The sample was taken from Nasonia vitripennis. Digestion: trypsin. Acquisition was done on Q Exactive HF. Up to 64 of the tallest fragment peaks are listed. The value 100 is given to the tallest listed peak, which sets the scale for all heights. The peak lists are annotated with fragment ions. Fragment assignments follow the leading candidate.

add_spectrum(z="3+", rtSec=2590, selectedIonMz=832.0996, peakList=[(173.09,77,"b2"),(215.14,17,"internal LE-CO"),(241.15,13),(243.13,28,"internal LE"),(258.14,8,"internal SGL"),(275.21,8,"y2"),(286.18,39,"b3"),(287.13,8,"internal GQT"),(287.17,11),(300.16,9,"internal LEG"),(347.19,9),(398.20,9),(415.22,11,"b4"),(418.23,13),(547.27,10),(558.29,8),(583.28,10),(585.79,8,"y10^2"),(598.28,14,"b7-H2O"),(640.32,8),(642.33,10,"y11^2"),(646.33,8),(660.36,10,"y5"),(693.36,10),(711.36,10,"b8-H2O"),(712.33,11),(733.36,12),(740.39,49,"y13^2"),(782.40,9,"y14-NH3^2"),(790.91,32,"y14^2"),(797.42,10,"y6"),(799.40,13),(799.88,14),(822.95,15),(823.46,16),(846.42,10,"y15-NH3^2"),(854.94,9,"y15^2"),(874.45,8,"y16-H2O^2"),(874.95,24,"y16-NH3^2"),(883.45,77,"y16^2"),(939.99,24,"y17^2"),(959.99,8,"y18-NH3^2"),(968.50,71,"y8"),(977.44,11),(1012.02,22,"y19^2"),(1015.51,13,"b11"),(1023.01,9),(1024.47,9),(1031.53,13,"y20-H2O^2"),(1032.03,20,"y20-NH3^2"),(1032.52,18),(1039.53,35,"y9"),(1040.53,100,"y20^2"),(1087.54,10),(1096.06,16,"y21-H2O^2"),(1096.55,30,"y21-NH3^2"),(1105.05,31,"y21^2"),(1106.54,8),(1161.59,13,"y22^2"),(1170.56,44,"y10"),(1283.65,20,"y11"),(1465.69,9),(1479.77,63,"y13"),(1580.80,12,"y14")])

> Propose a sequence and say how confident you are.
TALEGSGLGQTPVIMAGNHEQQKK
Estimated confidence: confident